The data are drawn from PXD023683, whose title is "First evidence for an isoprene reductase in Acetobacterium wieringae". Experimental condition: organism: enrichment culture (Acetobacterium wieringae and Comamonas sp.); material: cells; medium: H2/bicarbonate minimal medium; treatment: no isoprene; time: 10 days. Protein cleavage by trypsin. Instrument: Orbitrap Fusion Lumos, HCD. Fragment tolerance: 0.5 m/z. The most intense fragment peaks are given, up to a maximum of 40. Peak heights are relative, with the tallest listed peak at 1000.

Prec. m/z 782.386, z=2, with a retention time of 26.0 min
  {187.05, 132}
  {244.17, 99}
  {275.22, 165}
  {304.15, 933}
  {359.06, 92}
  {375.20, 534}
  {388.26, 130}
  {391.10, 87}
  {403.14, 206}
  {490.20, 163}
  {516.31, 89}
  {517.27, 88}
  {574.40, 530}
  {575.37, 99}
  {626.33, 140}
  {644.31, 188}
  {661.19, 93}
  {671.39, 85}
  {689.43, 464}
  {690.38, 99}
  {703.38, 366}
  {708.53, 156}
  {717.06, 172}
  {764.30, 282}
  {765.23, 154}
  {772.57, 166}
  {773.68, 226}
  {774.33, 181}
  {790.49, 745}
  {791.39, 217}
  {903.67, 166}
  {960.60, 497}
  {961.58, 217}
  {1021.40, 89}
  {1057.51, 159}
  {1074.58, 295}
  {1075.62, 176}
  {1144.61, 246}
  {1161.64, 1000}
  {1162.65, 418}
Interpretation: MGDVSNGITN[+0.9840]GEIKK
Probability correct: 98%
Modifications: deamidation on N10; Calculated monoisotopic mass: 1562.7610 Da; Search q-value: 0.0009; Order not shown by the fragments: G2-D3, G11-E12
Fragment ions: y2 (275.22), y3 (388.26), y5 (574.40), y6 (689.43), y7 (790.49), y8 (903.67), y9 (960.60), y10 (1074.58), y11 (1161.64), y14^2 (717.06), b3 (304.15), b4 (403.14), b5 (490.20), b7 (661.19), b8 (774.33), y6-H2O (671.39), y10-NH3 (1057.51), y11-NH3 (1144.61), b7-NH3 (644.31), a4 (375.20), precursor-H2O^2 (773.68), y5 M+1 (575.37), y6 M+1 (690.38), y7 M+1 (791.39), y9 M+1 (961.58), y10 M+1 (1075.62), y11 M+1 (1162.65)